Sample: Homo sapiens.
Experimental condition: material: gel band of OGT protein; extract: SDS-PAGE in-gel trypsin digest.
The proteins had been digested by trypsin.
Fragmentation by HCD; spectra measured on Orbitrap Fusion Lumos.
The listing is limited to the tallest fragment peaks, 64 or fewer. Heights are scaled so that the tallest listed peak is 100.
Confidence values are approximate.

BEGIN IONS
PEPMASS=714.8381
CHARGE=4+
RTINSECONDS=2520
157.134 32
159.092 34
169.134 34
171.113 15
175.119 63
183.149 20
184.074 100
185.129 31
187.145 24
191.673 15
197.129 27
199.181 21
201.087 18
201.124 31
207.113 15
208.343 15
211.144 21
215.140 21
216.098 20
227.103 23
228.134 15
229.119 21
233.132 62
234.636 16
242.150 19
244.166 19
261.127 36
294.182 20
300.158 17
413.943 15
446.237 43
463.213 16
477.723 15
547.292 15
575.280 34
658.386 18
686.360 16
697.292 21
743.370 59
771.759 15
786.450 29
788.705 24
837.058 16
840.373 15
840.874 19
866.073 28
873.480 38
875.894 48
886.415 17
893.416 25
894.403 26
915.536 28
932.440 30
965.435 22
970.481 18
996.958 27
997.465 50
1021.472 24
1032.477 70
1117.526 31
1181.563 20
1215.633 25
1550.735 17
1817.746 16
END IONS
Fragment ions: y1 175.119; b2-CH4SO 197.129; a2 233.132; int. GLA 242.150; b2 261.127; y4 446.237; y5 575.280; y22^3 837.058; y14^2 840.373; y14^2 13C 840.874; y23^3 866.073; y15^2 875.894; y8 894.403; y16^2 932.440; y9 965.435; y17^2 996.958; y17^2 13C 997.465; y18^2 1032.477; y20^2 1117.526; y21^2 1181.563
Candidate: M[Oxidation]LSFQGLAELAHREYQ[Deamidated]AGDFEAAER
Match confidence: 0.95
Also possible: -
Modifications: oxidation on M1 and deamidation on Q16 | Theoretical neutral mass: 2855.3185 Da | Precursor error: +1.7 ppm | Intensity explained: 40% | Backbone bonds with an ion: 14 of 24 | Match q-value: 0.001 | Species: Homo sapiens | Observed mass: 2855.323 Da | Residues whose order the peaks leave open: M1-L2, G6-L7, H12-Q16, G18-F20, A22-E24